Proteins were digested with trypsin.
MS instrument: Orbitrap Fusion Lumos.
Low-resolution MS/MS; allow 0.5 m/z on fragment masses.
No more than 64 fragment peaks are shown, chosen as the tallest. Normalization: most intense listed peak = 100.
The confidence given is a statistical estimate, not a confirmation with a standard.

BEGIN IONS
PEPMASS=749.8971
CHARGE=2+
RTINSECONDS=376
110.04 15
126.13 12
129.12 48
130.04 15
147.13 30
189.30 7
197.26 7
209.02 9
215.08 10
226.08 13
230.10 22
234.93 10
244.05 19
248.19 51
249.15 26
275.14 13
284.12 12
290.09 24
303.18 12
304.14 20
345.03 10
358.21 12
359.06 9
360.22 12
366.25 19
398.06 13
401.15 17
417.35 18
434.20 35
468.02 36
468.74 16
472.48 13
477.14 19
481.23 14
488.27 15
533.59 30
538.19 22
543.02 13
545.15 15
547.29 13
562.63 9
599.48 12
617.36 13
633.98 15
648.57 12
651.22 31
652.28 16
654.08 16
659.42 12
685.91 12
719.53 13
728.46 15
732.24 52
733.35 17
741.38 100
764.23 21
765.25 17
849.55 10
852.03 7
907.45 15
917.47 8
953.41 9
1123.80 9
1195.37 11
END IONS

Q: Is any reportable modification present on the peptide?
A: None.

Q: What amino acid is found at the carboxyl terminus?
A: It is lysine (K).

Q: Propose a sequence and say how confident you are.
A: ERDHILSTLGETK (fairly high, 95%)

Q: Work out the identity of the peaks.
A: 110.04 (immonium H), 129.12 (y1-18), 147.13 (y1), 230.10 (y2-18), 248.19 (y2), 401.15 (b3), 434.20 (y4), 481.23 (y9^2), 533.59 (b9^2), 538.19 (b4), 547.29 (y5), 651.22 (b5), 652.28 (b5 iso1)

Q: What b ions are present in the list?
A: b3, b4, b5 and b9.

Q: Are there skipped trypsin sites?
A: Count: 1. Location: after R2.

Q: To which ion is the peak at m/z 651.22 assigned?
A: Ion: b5. m/z: 651.22. Corresponds to the first 5 residues (ERDHI), charge 1+.

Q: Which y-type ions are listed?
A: y1, y2, y4, y5 and y9.